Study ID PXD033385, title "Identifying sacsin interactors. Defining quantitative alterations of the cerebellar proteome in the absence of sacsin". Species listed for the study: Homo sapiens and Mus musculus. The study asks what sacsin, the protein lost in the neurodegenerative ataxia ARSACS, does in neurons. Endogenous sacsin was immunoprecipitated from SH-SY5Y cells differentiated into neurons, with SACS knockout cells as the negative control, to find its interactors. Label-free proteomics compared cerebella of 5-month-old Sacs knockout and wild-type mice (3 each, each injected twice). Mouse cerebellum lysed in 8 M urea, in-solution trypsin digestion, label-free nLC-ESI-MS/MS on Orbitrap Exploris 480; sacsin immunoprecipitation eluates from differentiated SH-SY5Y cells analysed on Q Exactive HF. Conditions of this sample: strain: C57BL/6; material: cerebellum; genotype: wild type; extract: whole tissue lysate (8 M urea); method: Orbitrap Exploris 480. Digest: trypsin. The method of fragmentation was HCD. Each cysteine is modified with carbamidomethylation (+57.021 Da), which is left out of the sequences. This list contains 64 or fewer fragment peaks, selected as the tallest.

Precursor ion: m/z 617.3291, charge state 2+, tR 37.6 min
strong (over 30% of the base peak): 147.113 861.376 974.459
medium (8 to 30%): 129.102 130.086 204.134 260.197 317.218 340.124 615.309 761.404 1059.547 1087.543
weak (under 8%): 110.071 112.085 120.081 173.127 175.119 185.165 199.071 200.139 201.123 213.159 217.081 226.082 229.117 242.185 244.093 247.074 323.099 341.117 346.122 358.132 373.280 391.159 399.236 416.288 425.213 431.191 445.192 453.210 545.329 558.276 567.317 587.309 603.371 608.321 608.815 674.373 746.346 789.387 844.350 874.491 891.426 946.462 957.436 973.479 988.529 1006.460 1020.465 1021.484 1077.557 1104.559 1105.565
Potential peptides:
- RLESEMDILK - firm, 99%
PTMs: none
Formula: C52H92N14O18S
Calculated monoisotopic mass: 1232.6435 Da
Mass error: +0.1 ppm
Explained intensity: 71%
Taxon: Mus musculus
Observed mass: 1232.644 Da
Residues the ladder does not order: L2-E3, S4-E5
Fragment matches:
112.085,Imm-R-NH3
129.102,y1-H2O
130.086,y1-NH3
147.113,y1
199.071,int. ES-H2O
201.123,int. DI-CO
217.081,int. ES
229.117,int. DI
242.185,y2-H2O
247.074,int. MD
260.197,y2
346.122,int. ESE
373.280,y3
399.236,b3
431.191,b7²⁺
608.321,prec-H2O²⁺
608.815,prec-NH3²⁺
615.309,b5
746.346,b6
844.350,b7-NH3
861.376,b7
946.462,y8-H2O
957.436,b8-NH3
974.459,b8
1059.547,y9-H2O
1077.557,y9
1087.543,b9
Probable co-eluting peptide: ENNLSEEVLGK/2 at m/z 616.31, with y2 204.134, b2 244.093, y3 317.218, b3 358.132, y4 416.288, y5 545.329, y6 674.373, y7 761.404, y8 874.491, y9 988.529